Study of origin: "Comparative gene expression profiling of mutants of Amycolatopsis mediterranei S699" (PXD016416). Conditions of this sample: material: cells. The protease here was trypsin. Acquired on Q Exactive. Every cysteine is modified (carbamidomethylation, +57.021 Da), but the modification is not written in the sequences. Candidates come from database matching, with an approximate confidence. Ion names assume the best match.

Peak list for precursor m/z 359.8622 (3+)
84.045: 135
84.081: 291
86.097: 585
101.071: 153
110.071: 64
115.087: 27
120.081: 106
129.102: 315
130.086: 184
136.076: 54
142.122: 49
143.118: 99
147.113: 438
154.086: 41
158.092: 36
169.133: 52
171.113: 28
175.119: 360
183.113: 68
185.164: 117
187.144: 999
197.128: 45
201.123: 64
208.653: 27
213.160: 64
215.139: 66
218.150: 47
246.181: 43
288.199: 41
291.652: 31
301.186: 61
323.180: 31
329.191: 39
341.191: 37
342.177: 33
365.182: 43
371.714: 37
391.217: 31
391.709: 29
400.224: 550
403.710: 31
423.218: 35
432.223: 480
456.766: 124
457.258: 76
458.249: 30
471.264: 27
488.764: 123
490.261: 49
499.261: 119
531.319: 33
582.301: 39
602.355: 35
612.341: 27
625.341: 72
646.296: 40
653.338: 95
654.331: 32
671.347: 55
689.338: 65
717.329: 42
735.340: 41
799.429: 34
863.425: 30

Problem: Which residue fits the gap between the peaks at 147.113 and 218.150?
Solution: Here the gap is 71.037, a match for alanine (A) with its residue mass of 71.037.

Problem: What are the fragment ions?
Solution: 147.113 = y1 +K, 218.150 = y2 +A, 365.182 = y3 +M[+15.9949], 403.710 = y7^2+, 432.223 = y8^2+ +G, 488.764 = y9^2+ +L, 215.139 = b2 +TL, 129.102 = y1-H2O, 130.086 = y1-NH3, 201.123 = y2-NH3, 301.186 = y3-CH4SO, 371.714 = y7-CH4SO^2+, 400.224 = y8-CH4SO^2+, 423.218 = y8-H2O^2+, 456.766 = y9-CH4SO^2+, 197.128 = b2-H2O, 187.144 = a2, 143.118 = int(LG-CO), 171.113 = int(LG), 84.081 = imm. K-NH3, 86.097 = imm. L/I

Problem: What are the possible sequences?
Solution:
  TLGGIRDM[+15.9949]AK 0.99